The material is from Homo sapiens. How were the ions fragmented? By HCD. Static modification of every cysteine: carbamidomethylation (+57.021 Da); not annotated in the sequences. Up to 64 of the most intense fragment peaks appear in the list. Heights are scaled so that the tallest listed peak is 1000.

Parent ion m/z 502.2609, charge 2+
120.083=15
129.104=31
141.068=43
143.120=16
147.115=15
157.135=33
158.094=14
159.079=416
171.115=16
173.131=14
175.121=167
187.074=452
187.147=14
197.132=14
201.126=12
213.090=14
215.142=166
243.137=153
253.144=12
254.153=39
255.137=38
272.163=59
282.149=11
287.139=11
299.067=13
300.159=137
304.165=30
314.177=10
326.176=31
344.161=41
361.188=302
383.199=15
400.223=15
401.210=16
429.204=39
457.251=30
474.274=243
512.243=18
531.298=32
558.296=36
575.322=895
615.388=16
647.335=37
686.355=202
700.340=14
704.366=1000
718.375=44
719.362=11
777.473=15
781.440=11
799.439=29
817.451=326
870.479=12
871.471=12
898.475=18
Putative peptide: DALETLGER - firm, 99%
Modifications: none
Calculated monoisotopic mass: 1002.4982 Da
Share of listed intensity explained: 90%
From protein: Tumor necrosis factor receptor superfamily member 10B (TNFRSF10B, O14763)
Protein positions: 404-412
Measured neutral mass: 1002.507 Da
Order not fixed by the main ion series: D1-A2
Peaks accounted for:
120.083=15 (?)
129.104=31 (?)
141.068=43 (?)
143.120=16 (internal-LG-CO)
147.115=15 (?)
157.135=33 (?)
158.094=14 (y(1)-NH3+)
159.079=416 (a(2)+)
171.115=16 (internal-LG)
173.131=14 (?)
175.121=167 (y(1)+)
187.074=452 (b(2)+)
187.147=14 (internal-TL-CO)
197.132=14 (internal-TL-H2O)
201.126=12 (?)
213.090=14 (?)
215.142=166 (internal-TL)
243.137=153 (internal-LE)
253.144=12 (?)
254.153=39 (?)
255.137=38 (?)
272.163=59 (a(3)+)
282.149=11 (b(3)-H2O+)
287.139=11 (y(2)-NH3+)
299.067=13 (?)
300.159=137 (b(3)+)
304.165=30 (y(2)+)
314.177=10 (internal-ALE)
326.176=31 (?)
344.161=41 (y(3)-NH3+)
361.188=302 (y(3)+)
383.199=15 (?)
400.223=15 (y(7)-H2O++)
401.210=16 (a(4)+)
429.204=39 (b(4)+)
457.251=30 (y(4)-NH3+)
474.274=243 (y(4)+)
512.243=18 (b(5)-H2O+)
531.298=32 (?)
558.296=36 (y(5)-NH3+)
575.322=895 (y(5)+)
615.388=16 (?)
647.335=37 (?)
686.355=202 (y(6)-H2O+)
700.340=14 (?)
704.366=1000 (y(6)+)
718.375=44 (?)
719.362=11 (?)
777.473=15 (?)
781.440=11 (?)
799.439=29 (y(7)-H2O+)
817.451=326 (y(7)+)
870.479=12 (y(8)-H2O+)
871.471=12 (y(8)-NH3+)
898.475=18 (?)